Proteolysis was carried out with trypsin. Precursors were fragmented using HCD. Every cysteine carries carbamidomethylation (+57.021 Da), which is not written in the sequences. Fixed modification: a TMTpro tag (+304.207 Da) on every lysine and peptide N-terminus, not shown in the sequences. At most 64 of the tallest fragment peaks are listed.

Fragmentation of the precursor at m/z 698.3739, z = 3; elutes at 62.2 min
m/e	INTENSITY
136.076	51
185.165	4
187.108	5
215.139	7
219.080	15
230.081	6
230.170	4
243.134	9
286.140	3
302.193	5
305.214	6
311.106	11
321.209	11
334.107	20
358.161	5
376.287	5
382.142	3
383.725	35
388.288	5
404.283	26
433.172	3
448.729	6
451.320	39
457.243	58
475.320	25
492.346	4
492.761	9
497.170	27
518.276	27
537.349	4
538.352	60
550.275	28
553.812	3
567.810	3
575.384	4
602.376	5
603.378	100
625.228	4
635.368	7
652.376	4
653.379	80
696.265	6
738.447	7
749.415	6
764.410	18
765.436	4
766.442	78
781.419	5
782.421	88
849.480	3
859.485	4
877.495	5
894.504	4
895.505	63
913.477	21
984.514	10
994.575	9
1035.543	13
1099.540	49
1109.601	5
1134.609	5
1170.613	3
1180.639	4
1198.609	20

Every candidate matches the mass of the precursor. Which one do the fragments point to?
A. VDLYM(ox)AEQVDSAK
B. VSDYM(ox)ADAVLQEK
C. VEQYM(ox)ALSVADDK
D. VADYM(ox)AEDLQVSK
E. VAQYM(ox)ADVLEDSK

Answer: E (VAQYM(ox)ADVLEDSK).

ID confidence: 0.99
Annotation:
136.076: Imm-Y
215.139: int LE-CO
219.080: int M(ox)A
243.134: int LE
286.140: int ADV
305.214: intact tag
311.106: int YM(ox)
334.107: int M(ox)AD
358.161: int LED
376.287: a1+
382.142: int YM(ox)A
404.283: b1+
433.172: int M(ox)ADV
451.320: y1+
475.320: b2+
497.170: int YM(ox)AD
538.352: y2+
575.384: a3+
603.378: b3+
635.368: y3-H2O+
653.379: y3+
738.447: a4+
749.415: b4-NH3+
764.410: y4-H2O+
766.442: b4+
782.421: y4+
849.480: b5-CH4SO+
877.495: y5-H2O+
895.505: y5+
913.477: b5+
984.514: b6+
994.575: y6+
1035.543: b7-CH4SO+
1099.540: b7+
1109.601: y7+
1134.609: b8-CH4SO+
1170.613: a8+
1180.639: y8+
1198.609: b8+